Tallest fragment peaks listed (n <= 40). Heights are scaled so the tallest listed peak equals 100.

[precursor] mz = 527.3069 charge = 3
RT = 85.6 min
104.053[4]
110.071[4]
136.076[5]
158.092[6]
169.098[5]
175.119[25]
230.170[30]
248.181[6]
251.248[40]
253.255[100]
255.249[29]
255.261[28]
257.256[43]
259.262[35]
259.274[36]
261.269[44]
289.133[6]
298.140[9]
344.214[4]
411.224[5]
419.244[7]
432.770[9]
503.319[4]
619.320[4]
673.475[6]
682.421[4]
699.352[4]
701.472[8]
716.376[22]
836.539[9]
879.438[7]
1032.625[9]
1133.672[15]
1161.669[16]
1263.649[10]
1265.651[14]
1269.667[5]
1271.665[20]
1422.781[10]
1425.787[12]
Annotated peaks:
cleaved tag	230.170
y1	175.119
y6	716.376
b6	1161.669
a6	1133.672
int PAE	298.140
a3	836.539
b5	1032.625
b3^2+	432.770
b2	701.472
y7	879.438
y3	419.244
a2	673.475
y1-NH3	158.092
y2-NH3	289.133
Y immonium	136.076
int PAEL	411.224
b1	344.214
M immonium	104.053
y6-NH3	699.352
y5	619.320
Possible peptides:
#1 (tmt)-NK(tmt)YPAELMR	almost certain
Modified residues: a TMT 6/10/11-plex tag on the N-terminus and a TMT 6/10/11-plex tag on K2 | Molecular formula: C65[13C]8H120N16[15N]2O18S | Calculated monoisotopic mass: 1578.8958 Da | Mass error: +2.0 ppm | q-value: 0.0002 | Protein's organism: Mytilus galloprovincialis | Neutral mass: 1578.899 Da | Order not fixed by the main ion series: L7-M8

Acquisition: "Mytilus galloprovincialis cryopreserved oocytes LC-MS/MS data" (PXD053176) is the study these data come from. The sample was sourced from Mytilus galloprovincialis. Recorded for this sample: material: oocytes; multiplexed conditions: seawater control, DMSO 1.5 M, ethylene glycol 1.5 M, each cryoprotectant with flash freezing or monitored slow freezing; fraction: 6. Digestion was done with trypsin. Mass spectrometer: LTQ Orbitrap Elite.